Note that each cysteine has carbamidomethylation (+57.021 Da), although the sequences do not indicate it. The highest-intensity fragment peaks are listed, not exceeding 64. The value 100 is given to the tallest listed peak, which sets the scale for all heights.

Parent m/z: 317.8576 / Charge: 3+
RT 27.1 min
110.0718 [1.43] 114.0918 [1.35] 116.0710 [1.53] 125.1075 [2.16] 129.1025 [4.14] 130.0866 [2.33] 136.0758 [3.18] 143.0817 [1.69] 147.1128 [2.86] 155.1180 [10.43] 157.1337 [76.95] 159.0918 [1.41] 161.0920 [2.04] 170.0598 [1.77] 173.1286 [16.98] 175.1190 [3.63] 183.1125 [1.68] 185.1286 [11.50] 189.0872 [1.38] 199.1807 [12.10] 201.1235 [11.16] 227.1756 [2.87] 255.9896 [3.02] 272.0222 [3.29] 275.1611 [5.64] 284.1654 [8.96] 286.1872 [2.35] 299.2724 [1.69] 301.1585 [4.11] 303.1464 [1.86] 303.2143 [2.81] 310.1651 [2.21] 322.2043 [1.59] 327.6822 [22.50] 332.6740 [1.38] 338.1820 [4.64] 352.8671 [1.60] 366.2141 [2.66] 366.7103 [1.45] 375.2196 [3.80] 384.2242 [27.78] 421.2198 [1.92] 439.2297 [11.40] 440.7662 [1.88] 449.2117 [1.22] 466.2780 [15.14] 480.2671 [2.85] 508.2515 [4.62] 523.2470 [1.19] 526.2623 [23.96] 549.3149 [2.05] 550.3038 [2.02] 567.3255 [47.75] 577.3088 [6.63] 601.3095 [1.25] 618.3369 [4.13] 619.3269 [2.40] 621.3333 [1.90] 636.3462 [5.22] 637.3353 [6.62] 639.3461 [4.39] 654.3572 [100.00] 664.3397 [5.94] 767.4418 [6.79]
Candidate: AILSTYRK (firm)
Monoisotopic mass: 950.5549 Da; Precursor error: -4.1 ppm; Explained intensity: 77%; Organism: Homo sapiens; Observed mass: 950.551 Da; Residues the ladder does not order: none
What each peak is: [(147.1128, "y1"), (303.2143, "y2"), (466.2780, "y3"), (567.3255, "y4"), (284.1654, "y4(2+)"), (654.3572, "y5"), (327.6822, "y5(2+)"), (767.4418, "y6"), (384.2242, "y6(2+)"), (440.7662, "y7(2+)"), (185.1286, "b2"), (129.1025, "y1-H2O"), (130.0866, "y1-NH3"), (286.1872, "y2-NH3"), (549.3149, "y4-H2O"), (550.3038, "y4-NH3"), (275.1611, "y4-H2O(2+)"), (636.3462, "y5-H2O"), (637.3353, "y5-NH3"), (375.2196, "y6-H2O(2+)"), (157.1337, "a2"), (161.0920, "internal ST-CO"), (173.1286, "internal LS-CO"), (183.1125, "internal LS-H2O"), (189.0872, "internal ST"), (199.1807, "internal IL-CO"), (201.1235, "internal LS"), (227.1756, "internal IL"), (421.2198, "internal TYR"), (508.2515, "internal STYR"), (136.0758, "immonium Y")]

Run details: This one is from Homo sapiens. Cleavage enzyme: trypsin. Fragmentation = HCD.